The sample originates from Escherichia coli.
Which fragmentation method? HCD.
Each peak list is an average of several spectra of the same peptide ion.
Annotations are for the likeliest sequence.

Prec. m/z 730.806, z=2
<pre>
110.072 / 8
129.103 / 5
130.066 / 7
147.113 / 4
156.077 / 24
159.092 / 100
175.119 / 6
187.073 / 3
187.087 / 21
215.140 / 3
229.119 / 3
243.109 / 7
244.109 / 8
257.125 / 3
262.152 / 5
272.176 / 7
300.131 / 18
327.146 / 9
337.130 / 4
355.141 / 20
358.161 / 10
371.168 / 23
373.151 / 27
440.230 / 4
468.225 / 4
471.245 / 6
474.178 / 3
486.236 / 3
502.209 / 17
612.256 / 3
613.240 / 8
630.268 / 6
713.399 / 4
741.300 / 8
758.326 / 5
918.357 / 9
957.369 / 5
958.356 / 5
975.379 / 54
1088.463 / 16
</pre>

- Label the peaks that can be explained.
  {"y1": 156.077, "y2": 243.109, "y3": 300.131, "y4": 371.168, "y5": 502.209, "y6": 630.268, "y7": 758.326, "y8": 918.357, "y9": 975.379, "y10": 1088.463, "b2": 187.073, "b3": 373.151, "b4": 486.236, "y6-H2O": 612.256, "y6-NH3": 613.240, "y7-NH3": 741.300, "y9-H2O": 957.369, "y9-NH3": 958.356, "b3-H2O": 355.141, "b4-H2O": 468.225, "int GW": 244.109, "int QQ": 257.125, "int GC[Carbamidomethyl]QQ": 474.178, "H immonium": 110.072, "W immonium": 159.092}

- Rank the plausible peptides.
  {"EGWLGC[Carbamidomethyl]QQMAGSH": 0.99}